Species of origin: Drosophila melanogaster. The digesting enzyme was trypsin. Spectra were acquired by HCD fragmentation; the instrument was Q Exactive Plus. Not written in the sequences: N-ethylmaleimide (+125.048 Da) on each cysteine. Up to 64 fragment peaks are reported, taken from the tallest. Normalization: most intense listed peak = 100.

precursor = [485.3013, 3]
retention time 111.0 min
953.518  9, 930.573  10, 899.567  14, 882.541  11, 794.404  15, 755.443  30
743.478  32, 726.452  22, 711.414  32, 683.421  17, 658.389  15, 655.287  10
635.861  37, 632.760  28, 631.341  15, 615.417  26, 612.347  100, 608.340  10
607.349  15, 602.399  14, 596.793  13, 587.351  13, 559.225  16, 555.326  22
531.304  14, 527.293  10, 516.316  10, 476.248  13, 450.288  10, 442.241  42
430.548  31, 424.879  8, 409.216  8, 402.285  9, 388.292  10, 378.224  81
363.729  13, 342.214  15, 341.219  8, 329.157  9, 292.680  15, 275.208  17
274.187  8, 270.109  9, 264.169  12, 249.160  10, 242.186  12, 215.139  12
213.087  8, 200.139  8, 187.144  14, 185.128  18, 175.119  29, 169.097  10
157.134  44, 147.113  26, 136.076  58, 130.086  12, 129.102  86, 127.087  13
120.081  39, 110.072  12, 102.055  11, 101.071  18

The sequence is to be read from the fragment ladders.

The precursor at m/z 485.3013 with charge 3+ has a neutral mass of 1452.882 Da.

With water plus a proton (19.018) as the starting point, the y ladder from the C-terminus reads:
y1 147.113: +128.095 = K
y2 275.208: +128.095 = K
y3 388.292: +113.084 = L/I
y5 615.417: +227.125 = a mass that would fit A + R, or L/I + N, or Q + V
y6 743.478: +128.061 = Q
y? 899.567: +156.089 = a mass that would fit R, or G + V
Intact peptide (MH+) less the final y ion: 554.32 = an unassigned stretch

The b series is read from the N-terminus and starts from a proton (1.007):
b? 329.157: +328.150 = an unassigned stretch
b? 442.241: +113.084 = L/I
b? 555.326: +113.085 = L/I
b? 612.347: +57.021 = G
b? 711.414: +99.067 = V
b? 953.518: +242.104 = a mass that would fit N + Q

The complement of y 615.417 lies 114.04 from b 953.518: N
The complement of y 388.292 lies 113.09 from b 953.518: L/I

Result: [328.150]LLGVQNLLKK, incomplete where a mass is shown. Any L could be I.

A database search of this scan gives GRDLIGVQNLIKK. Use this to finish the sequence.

Gap 328.150 -> GRD (328.150)
Its calculated mass is 1452.878 Da, and the precursor gives 1452.882.

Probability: 0.99
Peak identities: y1 at 147.113; y2 at 275.208; y3 at 388.292; y5 at 615.417; y6 at 743.478; y8 at 899.567; y8++ at 450.288; b3 at 329.157; b4 at 442.241; b5 at 555.326; b6 at 612.347; b7 at 711.414; b9 at 953.518; y1-H2O at 129.102; y1-NH3 at 130.086; y6-NH3 at 726.452; y6-NH3++ at 363.729; y8-NH3 at 882.541; a7 at 683.421; internal NLI at 341.219; Imm-Q at 101.071